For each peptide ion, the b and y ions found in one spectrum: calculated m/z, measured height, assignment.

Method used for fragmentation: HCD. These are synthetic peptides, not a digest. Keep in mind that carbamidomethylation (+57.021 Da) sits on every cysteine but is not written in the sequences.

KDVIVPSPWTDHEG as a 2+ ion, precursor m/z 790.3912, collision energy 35
244.129	68	b2
342.141	55	y3
343.198	97	b3
421.177	3	y7^2
456.282	59	b4
457.168	26	y4
555.350	39	b5
558.215	36	y5
744.295	11	y6
841.348	89	y7
928.380	18	y8
1025.432	100	y9
1124.501	23	y10
1237.585	4	y11

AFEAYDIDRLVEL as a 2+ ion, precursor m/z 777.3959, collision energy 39
132.102	21	y1
219.113	100	b2
261.145	1	y2
348.155	43	b3
419.193	8	b4
568.303	1	y9^2
629.398	24	y5
697.283	1	b6
744.425	21	y6
857.509	29	y7
972.536	29	y8
1081.495	14	b9
1135.599	25	y9
1194.579	6	b10
1206.636	18	y10
1293.647	2	b11
1335.679	10	y11

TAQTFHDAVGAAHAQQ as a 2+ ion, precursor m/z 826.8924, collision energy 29
147.076	5	y1
173.092	10	b2
275.135	14	y2
301.151	19	b3
346.172	10	y3
402.198	21	b4
483.231	36	y4
484.233	5	y10^2
486.233	5	b9^2
549.267	10	b5
550.262	6	b11^2
552.763	13	y11^2
554.268	17	y5
585.781	3	b12^2
625.305	6	y6
626.297	10	y12^2
654.310	87	b13^2
676.821	11	y13^2
682.327	38	y7
686.326	21	b6
689.829	76	b14^2
740.850	16	y14^2
753.858	100	b15^2
776.369	8	y15^2
781.395	14	y8
801.353	32	b7
852.432	19	y9
872.390	22	b8
967.459	29	y10
971.458	44	b9
1028.480	14	b10
1099.517	29	b11
1104.518	52	y11
1170.554	75	b12
1251.587	19	y12
1307.613	22	b13
1352.634	16	y13
1378.650	14	b14

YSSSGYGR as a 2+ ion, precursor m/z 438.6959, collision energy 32
175.119	12	y1
232.140	3	y2
251.103	12	b2
395.204	4	y3
452.225	14	y4
539.257	23	y5
626.289	100	y6
713.321	1	y7

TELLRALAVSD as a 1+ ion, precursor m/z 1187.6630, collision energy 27
344.182	9	b3
613.367	44	b5
684.404	11	b6
731.405	7	y7
797.488	15	b7
844.489	8	y8
868.525	14	b8
957.573	100	y9
967.594	31	b9
1054.625	89	b10

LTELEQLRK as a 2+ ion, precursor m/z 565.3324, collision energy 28
147.113	6	y1
215.139	37	b2
303.214	10	y2
344.182	21	b3
393.745	12	y6^2
416.298	10	y3
457.266	6	b4
458.267	47	y7^2
492.280	4	b8^2
508.790	100	y8^2
544.357	29	y4
586.308	3	b5
673.399	58	y5
714.367	2	b6
786.483	53	y6
915.526	76	y7
983.552	6	b8
1016.573	26	y8

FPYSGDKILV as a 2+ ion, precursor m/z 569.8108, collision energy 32
118.086	25	y1
231.170	77	y2
245.128	69	b2
408.192	18	b3
454.729	19	b8^2
472.349	6	y4
495.224	12	b4
496.277	100	y9^2
511.271	15	b9^2
552.245	8	b5
587.376	5	y5
644.398	20	y6
667.272	21	b6
731.430	64	y7
795.367	62	b7
894.493	67	y8
908.451	51	b8
991.546	13	y9
1021.535	13	b9